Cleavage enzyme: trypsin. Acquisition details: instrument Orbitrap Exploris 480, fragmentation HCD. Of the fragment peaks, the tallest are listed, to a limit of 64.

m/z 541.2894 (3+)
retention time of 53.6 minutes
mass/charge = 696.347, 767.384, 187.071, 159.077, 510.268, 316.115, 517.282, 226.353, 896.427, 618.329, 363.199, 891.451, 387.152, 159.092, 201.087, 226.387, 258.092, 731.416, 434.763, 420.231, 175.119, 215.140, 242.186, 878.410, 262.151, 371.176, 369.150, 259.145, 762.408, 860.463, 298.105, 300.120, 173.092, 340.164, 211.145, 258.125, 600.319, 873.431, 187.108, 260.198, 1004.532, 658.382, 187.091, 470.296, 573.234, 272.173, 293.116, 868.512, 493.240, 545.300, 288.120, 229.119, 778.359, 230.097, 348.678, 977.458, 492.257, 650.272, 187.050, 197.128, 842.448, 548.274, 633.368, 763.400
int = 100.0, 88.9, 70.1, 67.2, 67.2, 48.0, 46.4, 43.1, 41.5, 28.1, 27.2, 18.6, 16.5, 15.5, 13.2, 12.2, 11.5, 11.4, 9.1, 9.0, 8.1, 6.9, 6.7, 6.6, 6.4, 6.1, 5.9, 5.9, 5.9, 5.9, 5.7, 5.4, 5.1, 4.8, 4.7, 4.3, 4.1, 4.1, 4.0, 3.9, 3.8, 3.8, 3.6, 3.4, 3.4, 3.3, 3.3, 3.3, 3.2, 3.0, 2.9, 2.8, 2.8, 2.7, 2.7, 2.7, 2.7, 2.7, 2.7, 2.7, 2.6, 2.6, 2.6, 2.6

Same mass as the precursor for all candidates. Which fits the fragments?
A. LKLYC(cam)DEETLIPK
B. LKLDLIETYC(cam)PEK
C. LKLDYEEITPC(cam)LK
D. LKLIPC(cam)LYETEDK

C, peptide LKLDYEEITPC(cam)LK. A count of matched b and y ions gives 1 for A, 3 for B, 13 for C and 1 for D.

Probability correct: 99%
Ions assigned:
y2	260.198
y3	420.231
y4	517.282
y4++	259.145
y5	618.329
y6	731.416
y7	860.463
b2	242.186
b4	470.296
b5	633.368
b6	762.408
b7	891.451
b8	1004.532
y5-H2O	600.319
y7-H2O	842.448
b7-H2O	873.431
Another precursor seems to contribute: DAEAWFTSR (2+, m/z 541.75): y1 175.119, b2 187.071, y2 262.151, b3 316.115, y3 363.199, b4 387.152, y4 510.268, b5 573.234, y5 696.347, y6 767.384, y7 896.427